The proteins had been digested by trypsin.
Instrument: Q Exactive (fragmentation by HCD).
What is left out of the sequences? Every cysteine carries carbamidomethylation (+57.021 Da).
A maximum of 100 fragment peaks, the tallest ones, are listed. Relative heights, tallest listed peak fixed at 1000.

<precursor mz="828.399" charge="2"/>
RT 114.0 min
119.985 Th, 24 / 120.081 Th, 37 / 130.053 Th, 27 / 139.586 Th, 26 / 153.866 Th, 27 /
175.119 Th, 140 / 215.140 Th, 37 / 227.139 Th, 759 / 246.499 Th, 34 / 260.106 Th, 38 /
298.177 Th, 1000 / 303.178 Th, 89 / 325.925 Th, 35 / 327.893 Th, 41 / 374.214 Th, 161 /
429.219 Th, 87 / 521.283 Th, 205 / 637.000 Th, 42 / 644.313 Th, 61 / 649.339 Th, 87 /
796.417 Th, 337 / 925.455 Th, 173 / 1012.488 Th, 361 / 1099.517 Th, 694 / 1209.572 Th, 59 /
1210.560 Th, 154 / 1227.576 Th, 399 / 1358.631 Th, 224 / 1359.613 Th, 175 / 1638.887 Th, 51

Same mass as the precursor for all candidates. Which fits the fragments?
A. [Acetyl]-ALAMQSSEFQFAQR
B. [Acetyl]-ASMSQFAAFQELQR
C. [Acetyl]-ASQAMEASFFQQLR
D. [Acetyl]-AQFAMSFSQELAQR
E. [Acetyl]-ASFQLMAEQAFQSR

Answer: A

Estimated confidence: 99%
Matched peaks:
  120.081 imm(F)
  175.119 y1
  227.139 b2
  260.106 internal MQ
  298.177 b3
  303.178 y2
  374.214 y3
  429.219 b4
  521.283 y4
  644.313 b6
  649.339 y5
  796.417 y6
  925.455 y7
  1012.488 y8
  1099.517 y9
  1209.572 y10-H2O
  1210.560 y10-NH3
  1227.576 y10
  1358.631 y11